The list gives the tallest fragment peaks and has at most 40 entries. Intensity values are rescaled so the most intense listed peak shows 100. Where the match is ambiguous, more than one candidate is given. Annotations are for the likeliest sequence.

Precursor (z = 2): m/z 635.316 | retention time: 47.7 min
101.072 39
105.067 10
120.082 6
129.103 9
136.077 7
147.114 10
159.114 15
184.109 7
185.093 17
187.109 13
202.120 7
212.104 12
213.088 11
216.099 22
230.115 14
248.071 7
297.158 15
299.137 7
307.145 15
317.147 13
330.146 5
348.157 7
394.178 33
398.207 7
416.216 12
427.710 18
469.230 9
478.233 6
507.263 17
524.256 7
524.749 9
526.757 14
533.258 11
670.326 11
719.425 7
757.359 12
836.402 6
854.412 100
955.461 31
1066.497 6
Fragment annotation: 854.412: y7, 101.072: imm(Q), 394.178: y3, 955.461: y8, 216.099: int SQ, 427.710: y7 2+, 185.093: int PS, 507.263: y4, 159.114: a2, 307.145: y2, 297.158: b3-H2O, 230.115: int QT, 187.109: b2, 317.147: int SQT, 212.104: int QT-H2O, 757.359: y6, 416.216: b4, 670.326: y5, 533.258: y9-H2O 2+, 147.114: y1, 469.230: y8-H2O 2+, 129.103: y1-H2O, 202.120: int QT-CO, 248.071: int SC(+57.02), 348.157: int PSY, 299.137: int SQT-H2O, 136.077: imm(Y), 398.207: b4-H2O, 478.233: y8 2+, 836.402: y7-H2O, 1066.497: y9-NH3, 330.146: int PSY-H2O
Proposed peptide: VSQTPSYLSC(+57.02)K
Chance of being right: 99%
Calculated monoisotopic mass: 1268.6071 Da
Intensity explained: 88%
Order not fixed by the main ion series: V1-S2

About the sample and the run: Source species: Homo sapiens. These are HCD spectra.